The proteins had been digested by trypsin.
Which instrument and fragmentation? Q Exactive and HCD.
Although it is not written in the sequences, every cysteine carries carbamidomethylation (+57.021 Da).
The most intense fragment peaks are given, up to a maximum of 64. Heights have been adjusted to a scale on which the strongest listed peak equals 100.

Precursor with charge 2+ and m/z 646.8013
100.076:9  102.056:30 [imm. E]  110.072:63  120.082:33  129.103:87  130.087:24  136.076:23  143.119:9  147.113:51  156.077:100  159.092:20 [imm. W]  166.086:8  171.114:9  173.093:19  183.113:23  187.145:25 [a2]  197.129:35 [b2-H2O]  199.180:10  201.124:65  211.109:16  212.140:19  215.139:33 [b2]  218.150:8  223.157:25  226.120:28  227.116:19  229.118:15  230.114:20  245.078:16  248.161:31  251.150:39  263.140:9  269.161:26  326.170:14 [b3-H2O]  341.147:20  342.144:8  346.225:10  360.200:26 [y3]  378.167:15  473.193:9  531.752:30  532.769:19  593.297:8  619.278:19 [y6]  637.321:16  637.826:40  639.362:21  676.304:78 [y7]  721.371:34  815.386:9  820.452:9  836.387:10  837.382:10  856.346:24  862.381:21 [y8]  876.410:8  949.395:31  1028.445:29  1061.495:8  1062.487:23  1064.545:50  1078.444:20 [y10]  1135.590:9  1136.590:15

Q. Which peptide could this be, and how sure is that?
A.
1. LTESWGSGDQGR (confidence 0.99)

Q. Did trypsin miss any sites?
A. Zero.

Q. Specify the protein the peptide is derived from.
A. Uncharacterized protein (NEMVEDRAFT_v1g171362, A7SJR5), residues 168 to 179.